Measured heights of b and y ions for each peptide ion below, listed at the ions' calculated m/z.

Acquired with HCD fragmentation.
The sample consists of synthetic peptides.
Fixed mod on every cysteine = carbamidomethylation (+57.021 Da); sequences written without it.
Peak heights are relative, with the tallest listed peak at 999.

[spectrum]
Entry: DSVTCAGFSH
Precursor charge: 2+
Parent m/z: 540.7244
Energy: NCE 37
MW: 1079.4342
m/z	intensità	assegnazione
156.077	999	y1
203.066	293	b2
243.109	691	y2
302.135	52	b3
339.637	57	y6(2+)
390.177	100	y3
403.182	64	b4
447.199	366	y4
518.236	395	y5
678.266	227	y6
779.314	379	y7
878.383	34	y8

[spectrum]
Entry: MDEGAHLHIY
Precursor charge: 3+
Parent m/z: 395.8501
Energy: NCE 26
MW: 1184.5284
m/z	intensità	assegnazione
182.081	278	y1
247.075	74	b2
295.165	191	y2
341.687	65	y5(2+)
376.117	8	b3
377.206	32	y6(2+)
405.716	194	y7(2+)
432.224	87	y3
446.193	122	b8(2+)
470.238	180	y8(2+)
502.735	21	b9(2+)
527.751	999	y9(2+)
545.308	61	y4
641.235	13	b6
682.367	91	y5
753.404	25	y6
754.319	28	b7
810.426	145	y7
891.378	75	b8

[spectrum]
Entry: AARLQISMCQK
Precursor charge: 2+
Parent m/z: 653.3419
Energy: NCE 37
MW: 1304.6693
m/z	intensità	assegnazione
143.081	96	b2
147.113	999	y1
275.171	335	y2
299.183	122	b3
370.724	81	b7(2+)
412.267	92	b4
435.202	568	y3
540.325	582	b5
566.242	87	y4
740.441	636	b7
871.482	694	b8
1031.512	306	b9
1159.571	123	b10

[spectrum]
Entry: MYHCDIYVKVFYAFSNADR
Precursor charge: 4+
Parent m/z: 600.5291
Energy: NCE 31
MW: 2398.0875
m/z	intensità	assegnazione
175.119	294	y1
290.146	82	y2
355.167	76	y6(2+)
361.183	175	y3
432.170	59	b3
475.226	443	y4
562.258	999	y5
655.307	67	b10(2+)
707.228	125	b5
709.326	264	y6
728.841	145	b11(2+)
810.373	63	b12(2+)
820.312	170	b6
845.891	113	b13(2+)
983.375	156	b7
1082.443	311	b8

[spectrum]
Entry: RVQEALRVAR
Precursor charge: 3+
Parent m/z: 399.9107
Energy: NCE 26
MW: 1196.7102
m/z	intensità	assegnazione
175.119	169	y1
256.177	52	b2
292.661	77	b5(2+)
343.227	999	y6(2+)
345.224	209	y3
384.235	151	b3
407.748	65	y7(2+)
427.254	158	b7(2+)
471.778	163	y8(2+)
512.307	285	b9(2+)
513.278	680	b4
521.312	622	y9(2+)
584.315	299	b5
697.399	72	b6

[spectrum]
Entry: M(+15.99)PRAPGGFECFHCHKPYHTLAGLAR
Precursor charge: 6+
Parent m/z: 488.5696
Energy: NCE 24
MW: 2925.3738
m/z	intensità	assegnazione
175.119	37	y1
180.124	38	y3(2+)
201.102	25	b3(2+)
208.634	25	y4(2+)
236.620	44	b4(2+)
244.153	44	y5(2+)
246.156	239	y2
300.695	13	y6(2+)
313.658	32	b6(2+)
342.168	30	b7(2+)
351.219	14	y7(2+)
359.240	102	y3
366.873	39	y10(3+)
401.197	41	b3
409.572	21	y11(3+)
415.703	20	b8(2+)
416.262	546	y4
419.748	45	y8(2+)
472.234	231	b4
480.224	146	b9(2+)
487.299	999	y5
508.602	24	y13(3+)
549.806	206	y10(2+)
554.288	67	y14(3+)
600.383	91	y6
603.311	61	y15(3+)
656.654	80	y16(3+)
683.329	73	b7
699.668	111	y17(3+)
701.430	32	y7
776.340	29	b19(3+)

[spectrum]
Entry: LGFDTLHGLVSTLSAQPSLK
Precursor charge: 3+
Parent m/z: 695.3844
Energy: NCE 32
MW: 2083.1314
m/z	intensità	assegnazione
147.113	44	y1
171.113	120	b2
260.197	48	y2
318.181	21	b3
347.229	47	y3
365.708	8	y7(2+)
392.703	12	b7(2+)
421.214	42	b8(2+)
422.250	18	y8(2+)
433.208	35	b4
444.282	821	y4
477.756	65	b9(2+)
527.290	69	b10(2+)
534.256	18	b5
570.806	27	b11(2+)
572.340	71	y5
622.366	7	y12(2+)
643.377	259	y6
647.340	13	b6
719.407	65	y14(2+)
721.388	8	b14(2+)
730.409	999	y7
784.399	101	b7
826.473	24	y16(2+)
841.420	149	b8
843.493	276	y8
883.986	33	y17(2+)
944.541	119	y9
954.504	274	b9
957.520	60	y18(2+)
986.031	146	y19(2+)
1031.573	222	y10
1053.573	214	b10
1130.642	64	y11
1140.605	48	b11
1241.652	49	b12
1300.747	54	y13
1354.737	9	b13
1437.806	17	y14

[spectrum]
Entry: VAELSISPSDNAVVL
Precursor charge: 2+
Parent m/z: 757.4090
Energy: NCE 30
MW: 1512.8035
m/z	intensità	assegnazione
132.102	99	y1
171.113	251	b2
231.170	999	y2
300.155	390	b3
330.239	22	y3
413.239	178	b4
500.271	156	b5
613.356	168	b6
700.388	119	b7
814.430	117	y8
901.463	74	y9
999.499	42	b10
1113.542	88	b11
1184.579	349	b12
1283.648	85	b13

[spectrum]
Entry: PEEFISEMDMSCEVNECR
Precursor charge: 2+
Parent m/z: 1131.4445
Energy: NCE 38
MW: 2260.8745
m/z	intensità	assegnazione
175.119	238	y1
227.103	962	b2
335.150	246	y2
356.145	999	b3
464.192	109	y3
503.214	609	b4
578.235	189	y4
677.304	72	y5
806.346	152	y6
966.377	84	y7
1053.409	180	y8
1184.449	318	y9
1299.476	99	y10
1430.517	260	y11
1646.591	183	y13

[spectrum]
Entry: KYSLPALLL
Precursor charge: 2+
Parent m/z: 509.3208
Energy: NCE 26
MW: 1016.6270
m/z	intensità	assegnazione
132.102	201	y1
245.186	272	y2
292.166	5	b2
295.171	18	b5(2+)
330.689	19	b6(2+)
358.270	8	y3
379.198	4	b3
387.231	78	b7(2+)
429.307	1	y4
443.773	27	b8(2+)
492.282	58	b4
526.360	49	y5
589.334	4	b5
639.444	3	y6
660.372	315	b6
773.456	999	b7
886.540	263	b8

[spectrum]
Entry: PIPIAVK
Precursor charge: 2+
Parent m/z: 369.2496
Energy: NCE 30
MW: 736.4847
m/z	intensità	assegnazione
147.113	120	y1
211.144	360	b2
246.181	103	y2
264.181	127	y5(2+)
308.197	6	b3
317.218	290	y3
421.281	8	b4
430.302	74	y4
492.318	21	b5
527.355	999	y5
640.439	52	y6

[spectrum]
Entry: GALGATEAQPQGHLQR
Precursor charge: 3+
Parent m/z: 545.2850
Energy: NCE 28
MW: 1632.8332
m/z	intensità	assegnazione
129.066	109	b2
175.119	125	y1
242.150	168	b3
299.171	127	b4
303.178	34	y2
370.208	101	b5
418.230	259	y7(2+)
517.778	168	y9(2+)
582.299	265	y10(2+)
600.299	40	b7
610.342	92	y5
632.823	544	y11(2+)
666.339	188	b14(2+)
668.342	304	y12(2+)
671.336	87	b8
696.853	999	y13(2+)
753.395	109	y14(2+)
835.453	522	y7
963.512	47	y8
1034.549	52	y9

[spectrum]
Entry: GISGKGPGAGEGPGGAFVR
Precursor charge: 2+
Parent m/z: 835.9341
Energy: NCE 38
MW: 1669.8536
m/z	intensità	assegnazione
171.113	139	b2
175.119	215	y1
258.145	48	b3
274.187	34	y2
315.166	27	b4
421.256	52	y3
443.261	23	b5
492.293	24	y4
500.283	148	b6
549.314	49	y5
586.296	94	y13(2+)
606.336	29	y6
614.807	25	y14(2+)
678.855	46	y15(2+)
703.389	159	y7
707.365	26	y16(2+)
725.394	40	b9
750.881	33	y17(2+)
760.410	573	y8
889.453	90	y9
911.458	33	b11
946.474	340	y10
1017.511	189	y11
1074.533	250	y12
1171.585	746	y13
1228.607	999	y14
1356.702	54	y15
1413.723	53	y16
1500.755	50	y17

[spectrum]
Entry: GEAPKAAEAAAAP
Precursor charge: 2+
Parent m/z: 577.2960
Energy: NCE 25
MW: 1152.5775
m/z	intensità	assegnazione
116.071	712	y1
187.071	42	b2
187.108	287	y2
258.108	57	b3
258.145	24	y3
329.182	9	y4
413.209	178	b9(2+)
448.727	999	b10(2+)
484.246	849	b11(2+)
519.764	168	b12(2+)
554.293	13	b6
625.330	21	b7
754.373	32	b8
825.410	118	b9
896.447	253	b10
967.484	357	b11
1038.521	638	b12